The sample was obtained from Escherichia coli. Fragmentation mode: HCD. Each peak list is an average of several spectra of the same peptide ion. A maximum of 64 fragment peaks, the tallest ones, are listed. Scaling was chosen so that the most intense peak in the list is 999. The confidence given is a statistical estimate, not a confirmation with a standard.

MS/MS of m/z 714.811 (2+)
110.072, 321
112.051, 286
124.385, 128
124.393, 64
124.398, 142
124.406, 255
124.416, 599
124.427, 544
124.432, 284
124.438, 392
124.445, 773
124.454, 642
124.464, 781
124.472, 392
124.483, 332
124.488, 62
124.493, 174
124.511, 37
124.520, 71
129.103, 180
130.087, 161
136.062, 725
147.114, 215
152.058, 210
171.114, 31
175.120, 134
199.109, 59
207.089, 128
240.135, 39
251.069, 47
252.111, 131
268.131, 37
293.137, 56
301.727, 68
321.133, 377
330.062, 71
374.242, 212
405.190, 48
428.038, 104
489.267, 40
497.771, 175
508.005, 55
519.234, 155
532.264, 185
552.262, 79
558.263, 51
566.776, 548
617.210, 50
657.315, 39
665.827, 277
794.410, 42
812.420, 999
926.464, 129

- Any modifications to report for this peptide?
  Yes, namely phosphorylation on S3.

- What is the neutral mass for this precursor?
  1427.607 Da; that is (m/z − 1.00728) times 2.

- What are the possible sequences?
  TPS[Phospho]HNPPEDGGIK [95%]

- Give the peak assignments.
  147.114 = y1+, 374.242 = y4+, 489.267 = y5+, 812.420 = y8+, 926.464 = y9+, 532.264 = y10++, 199.109 = b2+, 617.210 = b5+, 129.103 = y1-H2O+, 130.087 = y1-NH3+, 794.410 = y8-H2O+, 566.776 = y11-H3PO4++, 268.131 = b3-H3PO4+, 405.190 = b4-H3PO4+, 519.234 = b5-H3PO4+, 171.114 = a2+, 665.827 = parent-H3PO4++, 110.072 = H immonium

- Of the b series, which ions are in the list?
  b2 and b5.

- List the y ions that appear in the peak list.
  y1, y4, y5, y8, y9 and y10.